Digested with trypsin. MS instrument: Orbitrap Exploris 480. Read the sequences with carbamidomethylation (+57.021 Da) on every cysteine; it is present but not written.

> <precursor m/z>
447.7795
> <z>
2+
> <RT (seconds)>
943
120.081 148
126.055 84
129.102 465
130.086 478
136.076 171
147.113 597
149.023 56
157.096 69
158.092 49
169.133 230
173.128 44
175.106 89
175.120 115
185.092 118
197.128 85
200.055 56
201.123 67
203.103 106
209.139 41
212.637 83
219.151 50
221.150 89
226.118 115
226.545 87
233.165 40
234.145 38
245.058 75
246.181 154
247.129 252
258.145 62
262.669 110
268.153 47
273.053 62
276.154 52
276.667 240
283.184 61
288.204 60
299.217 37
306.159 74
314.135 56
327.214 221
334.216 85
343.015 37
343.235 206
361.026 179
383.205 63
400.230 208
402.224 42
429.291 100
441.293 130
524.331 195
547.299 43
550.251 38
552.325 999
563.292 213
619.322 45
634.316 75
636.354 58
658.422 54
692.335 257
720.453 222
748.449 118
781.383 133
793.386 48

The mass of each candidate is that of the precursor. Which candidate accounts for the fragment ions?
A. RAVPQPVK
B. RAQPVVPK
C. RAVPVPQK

Option: A; peptide: RAVPQPVK.

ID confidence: confident, 99%
Marked peaks: 129.102: y1-H2O; 130.086: y1-NH3; 147.113: y1; 212.637: b4^2; 246.181: y2; 268.153: b5-NH3^2; 276.667: b5^2; 299.217: a3; 327.214: b3; 343.235: y3; 524.331: a5; 552.325: b5; 720.453: a7; 748.449: b7